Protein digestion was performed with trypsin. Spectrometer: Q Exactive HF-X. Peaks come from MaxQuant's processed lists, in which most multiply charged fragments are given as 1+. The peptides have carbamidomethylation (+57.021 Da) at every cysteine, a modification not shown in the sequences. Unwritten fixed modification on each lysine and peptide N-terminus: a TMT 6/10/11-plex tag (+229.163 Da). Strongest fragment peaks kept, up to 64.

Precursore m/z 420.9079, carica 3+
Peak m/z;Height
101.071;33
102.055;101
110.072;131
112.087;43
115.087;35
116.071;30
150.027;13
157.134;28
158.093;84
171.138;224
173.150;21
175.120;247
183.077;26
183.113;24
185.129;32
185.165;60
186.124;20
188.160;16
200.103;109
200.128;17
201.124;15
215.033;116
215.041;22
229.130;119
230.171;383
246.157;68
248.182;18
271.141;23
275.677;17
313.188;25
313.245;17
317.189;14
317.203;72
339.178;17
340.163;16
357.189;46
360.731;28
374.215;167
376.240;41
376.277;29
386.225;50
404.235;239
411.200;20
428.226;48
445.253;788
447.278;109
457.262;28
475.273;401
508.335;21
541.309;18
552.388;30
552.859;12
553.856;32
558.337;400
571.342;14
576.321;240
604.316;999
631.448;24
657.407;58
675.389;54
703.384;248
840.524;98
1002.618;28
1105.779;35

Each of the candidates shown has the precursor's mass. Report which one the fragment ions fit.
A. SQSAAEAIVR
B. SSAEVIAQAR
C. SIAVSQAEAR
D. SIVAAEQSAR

It is B, SSAEVIAQAR. Matched ions (b and y): 3 for A, 11 for B, 3 for C and 3 for D.

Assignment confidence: 0.99
Peak annotations: 604.316: b4+; 445.253: y4+; 475.273: b3+; 558.337: y5+; 230.171: intact tag; 703.384: b5+; 175.120: y1+; 576.321: a4+; 404.235: b2+; 374.215: y3+; 229.130: y2-NH3+; 200.103: int(AQ); 447.278: a3+; 102.055: E immonium; 158.093: y1-NH3+; 317.203: b1+; 246.157: y2+; 657.407: y6+; 675.389: a5+; 386.225: b2-H2O+; 428.226: y4-NH3+; 357.189: y3-NH3+; 112.087: R-NH3 immonium; 376.240: a2+; 101.071: Q immonium; 185.129: int(IA); 157.134: int(IA-CO); 457.262: b3-H2O+; 313.188: int(IAQ); 271.141: int(AQA); 541.309: y5-NH3+